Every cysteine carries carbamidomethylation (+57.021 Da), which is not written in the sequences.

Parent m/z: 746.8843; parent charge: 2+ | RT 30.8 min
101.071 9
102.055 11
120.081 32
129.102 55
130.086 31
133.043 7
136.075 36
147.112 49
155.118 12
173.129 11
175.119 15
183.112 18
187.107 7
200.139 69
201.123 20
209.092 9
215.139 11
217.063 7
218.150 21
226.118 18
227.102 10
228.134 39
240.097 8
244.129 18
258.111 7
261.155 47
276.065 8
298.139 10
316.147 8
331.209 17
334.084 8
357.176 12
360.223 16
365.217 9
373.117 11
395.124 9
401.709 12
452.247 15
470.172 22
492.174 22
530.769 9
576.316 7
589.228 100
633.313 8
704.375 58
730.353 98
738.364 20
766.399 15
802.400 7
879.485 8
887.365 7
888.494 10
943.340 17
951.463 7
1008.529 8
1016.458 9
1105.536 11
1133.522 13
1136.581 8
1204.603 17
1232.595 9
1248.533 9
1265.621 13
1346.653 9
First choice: no reliable match
Precursor neutral mass: 1491.754 Da

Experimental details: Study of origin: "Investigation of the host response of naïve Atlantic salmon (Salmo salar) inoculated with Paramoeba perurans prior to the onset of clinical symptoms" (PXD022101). The sample was obtained from Salmo salar. Experimental condition: material: blood serum. Digestion: trypsin. MS instrument: Q Exactive | fragmentation: HCD.